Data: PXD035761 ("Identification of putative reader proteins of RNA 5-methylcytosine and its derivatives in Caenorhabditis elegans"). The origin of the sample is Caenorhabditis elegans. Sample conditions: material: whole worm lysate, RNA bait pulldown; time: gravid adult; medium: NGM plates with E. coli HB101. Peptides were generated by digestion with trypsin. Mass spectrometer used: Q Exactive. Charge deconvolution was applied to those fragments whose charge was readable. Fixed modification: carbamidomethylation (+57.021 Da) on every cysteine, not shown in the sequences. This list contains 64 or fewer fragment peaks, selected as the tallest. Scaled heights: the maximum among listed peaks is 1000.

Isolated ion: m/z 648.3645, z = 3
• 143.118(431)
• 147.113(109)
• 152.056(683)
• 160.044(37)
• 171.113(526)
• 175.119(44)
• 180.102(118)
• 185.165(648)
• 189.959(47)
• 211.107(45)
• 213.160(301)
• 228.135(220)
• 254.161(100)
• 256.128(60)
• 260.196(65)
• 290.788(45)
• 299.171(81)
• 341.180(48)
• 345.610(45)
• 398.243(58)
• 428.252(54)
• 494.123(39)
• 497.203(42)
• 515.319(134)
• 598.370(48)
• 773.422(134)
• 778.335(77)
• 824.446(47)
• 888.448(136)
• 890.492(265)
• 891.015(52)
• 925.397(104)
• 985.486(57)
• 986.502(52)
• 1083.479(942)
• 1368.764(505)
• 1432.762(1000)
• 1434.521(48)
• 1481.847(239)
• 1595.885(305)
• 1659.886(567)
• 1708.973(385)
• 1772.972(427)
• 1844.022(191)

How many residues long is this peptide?
18 amino acid residues.

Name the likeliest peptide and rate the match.
#1 VALNLPRPPPPEM(ox)PASLK, confident

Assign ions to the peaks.
143.118: a2
147.113: y1
171.113: b2
228.135: LN internal
254.161: PR internal
256.128: PAS internal
260.196: y2
299.171: ALN internal
398.243: b4
515.319: y5
773.422: y14 2+
824.446: y8-CH4SO
888.448: y8
1368.764: y13-CH4SO
1432.762: y13
1481.847: y14-CH4SO
1595.885: y15-CH4SO
1659.886: y15
1708.973: y16-CH4SO
1772.972: y16
1844.022: y17

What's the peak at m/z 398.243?
Assignment for m/z 398.243: b4, i.e. the first 4 residues (VALN), charge 1+.

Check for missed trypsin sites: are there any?
Zero missed sites.

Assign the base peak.
m/z 1432.762 is identified as y13, representing the last 13 residues (PRPPPPEMPASLK), charge 1+.

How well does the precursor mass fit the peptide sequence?
Using the theoretical m/z of 648.3643, one obtains an error of +0.3 ppm.